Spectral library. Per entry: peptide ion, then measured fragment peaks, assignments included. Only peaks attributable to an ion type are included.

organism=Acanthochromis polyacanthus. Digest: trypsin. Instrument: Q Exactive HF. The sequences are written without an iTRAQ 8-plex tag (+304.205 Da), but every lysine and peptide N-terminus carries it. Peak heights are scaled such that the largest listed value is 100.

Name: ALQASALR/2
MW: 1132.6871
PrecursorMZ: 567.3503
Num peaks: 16
101.071 7 Q immonium
112.088 5 R-NH3 immonium
158.092 18 y1-NH3
175.119 100 y1
271.175 11 y2-NH3
288.203 8 y2
376.246 57 b1
446.270 5 y4
489.327 7 b2
517.310 14 y5
617.388 9 b3
645.369 17 y6
758.452 37 y7
775.460 5 b5
828.486 6 b6-H2O
846.500 6 b6
Estimated probability: 0.99

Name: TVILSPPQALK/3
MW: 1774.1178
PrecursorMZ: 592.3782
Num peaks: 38
101.071 10 Q immonium
157.097 23 int(SP-CO)
167.081 2 int(SP-H2O)
167.118 2 int(PP-CO)
183.113 11 int(LS-H2O)
185.092 8 int(SP)
195.113 16 int(PP)
198.124 7 int(PQ-CO)
200.103 2 int(QA)
201.124 2 int(LS)
226.118 31 int(PQ)
297.155 15 int(PQA)
305.209 23 whole tag
323.172 34 int(PPQ)
394.208 18 int(PPQA)
406.257 35 b1
430.778 10 y5^2+
451.315 95 y1
477.335 10 a2
479.305 28 y6^2+
487.318 22 b2-H2O
505.326 100 b2
507.291 3 int(PPQAL)
564.399 45 y2
590.417 12 a3
600.403 3 b3-H2O
618.410 91 b3
635.437 42 y3
703.499 2 a4
731.494 37 b4
745.481 3 y4-H2O
746.469 11 y4-NH3
763.499 10 y4
790.531 6 a5
800.517 54 b5-H2O
818.525 38 b5
860.547 38 y5
957.598 12 y6
Estimated probability: 0.99